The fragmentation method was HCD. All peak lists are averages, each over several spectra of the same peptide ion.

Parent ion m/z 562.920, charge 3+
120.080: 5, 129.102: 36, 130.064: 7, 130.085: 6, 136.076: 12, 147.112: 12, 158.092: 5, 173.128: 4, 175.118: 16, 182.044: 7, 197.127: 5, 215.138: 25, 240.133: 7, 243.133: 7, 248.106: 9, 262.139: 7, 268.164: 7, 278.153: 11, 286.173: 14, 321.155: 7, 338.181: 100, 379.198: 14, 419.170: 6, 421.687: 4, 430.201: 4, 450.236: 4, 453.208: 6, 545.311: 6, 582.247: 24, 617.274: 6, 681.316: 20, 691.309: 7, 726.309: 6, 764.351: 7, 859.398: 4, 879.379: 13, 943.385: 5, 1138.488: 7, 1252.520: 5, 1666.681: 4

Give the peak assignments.
y1: 175.118
y2: 338.181
y3: 453.208
y4: 582.247
y5: 681.316
y7: 943.385
b2: 243.133
b7: 859.398
b7(2+): 430.201
y1-17: 158.092
y2-17: 321.155
y6-64: 764.351
y7-64: 879.379
y9-64: 1138.488
y10-64: 1252.520
b7-17(2+): 421.687
a2: 215.138
imm. Y: 136.076

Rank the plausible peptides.
ELKNMQDM(+15.99)VEDYR
Probability: 99%